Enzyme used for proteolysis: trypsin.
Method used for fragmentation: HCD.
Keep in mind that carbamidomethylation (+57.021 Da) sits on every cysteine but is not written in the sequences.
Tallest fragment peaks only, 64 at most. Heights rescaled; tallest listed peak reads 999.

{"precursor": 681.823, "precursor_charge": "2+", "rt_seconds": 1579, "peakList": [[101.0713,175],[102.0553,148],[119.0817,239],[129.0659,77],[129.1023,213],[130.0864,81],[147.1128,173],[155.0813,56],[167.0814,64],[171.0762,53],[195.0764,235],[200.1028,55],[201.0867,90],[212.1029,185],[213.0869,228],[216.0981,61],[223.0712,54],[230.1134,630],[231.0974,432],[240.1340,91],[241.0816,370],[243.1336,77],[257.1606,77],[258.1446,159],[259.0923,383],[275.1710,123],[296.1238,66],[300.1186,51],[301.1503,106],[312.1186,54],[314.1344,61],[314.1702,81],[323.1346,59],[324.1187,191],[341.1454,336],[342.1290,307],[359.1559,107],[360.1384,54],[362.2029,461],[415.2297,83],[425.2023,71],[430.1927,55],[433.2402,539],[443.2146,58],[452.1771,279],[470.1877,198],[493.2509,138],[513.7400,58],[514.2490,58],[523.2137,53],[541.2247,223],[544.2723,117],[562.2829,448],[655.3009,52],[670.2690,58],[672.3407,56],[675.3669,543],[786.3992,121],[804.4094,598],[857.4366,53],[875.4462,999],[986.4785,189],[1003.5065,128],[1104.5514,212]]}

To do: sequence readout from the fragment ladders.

Precursor (2+) at m/z 681.823: neutral mass 1361.631 Da.

y series read C-terminus first; origin at water plus a proton (19.018):
y1 147.1128: +128.0950 = K
y2 275.1710: +128.0582 = Q
y3 362.2029: +87.0319 = S
y4 433.2402: +71.0373 = A
y5 562.2829: +129.0427 = E
y6 675.3669: +113.0840 = L/I
y7 804.4094: +129.0425 = E
y8 875.4462: +71.0368 = A
y9 1003.5065: +128.0603 = Q
y10 1104.5514: +101.0449 = T
Taking the last y ion from MH+ leaves 258.09 = a mass that would fit E + E

Beginning at a proton (1.007), read the b ions from the N-terminus:
b2 259.0923: +258.0850 = a mass that would fit E + E
b3 360.1384: +101.0461 = T

That gives {258.0850}TQAELEASQK; these steps do not settle the rest. Any L could be I.

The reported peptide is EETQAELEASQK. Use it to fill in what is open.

- EE: calculated 258.085, observed 258.0850
Whole peptide: calculated 1361.631 Da, measured 1361.631.

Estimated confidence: 0.99
What each peak is:
ion	m/z
y8	875.45
int TQ	230.11
y7	804.41
y6	675.37
y4	433.24
y3	362.20
y5	562.28
a2	231.10
b2	259.09
b2-H2O	241.08
int ETQ-H2O	341.15
b3-H2O	342.13
b5-H2O	541.22
y1-H2O	129.10
y10	1104.55
b4-H2O	470.19
y9-NH3	986.48
int TQ-H2O	212.10
imm Q	101.07
y1	147.11
y2-NH3	258.14
a1	102.06
y9-H2O(2+)	493.25
y9	1003.51
y2	275.17
y7-H2O	786.40
y5-H2O	544.27
int ETQ	359.16
int TQA	301.15
int AE	201.09
y4-H2O	415.23
int AEL	314.17
y1-NH3	130.09
y2-H2O	257.16
int EL	243.13
int SQ	216.10
b6-H2O	670.27
int AELE	443.21
int ETQA	430.19
int QA	200.10
b3	360.14
y8-H2O	857.44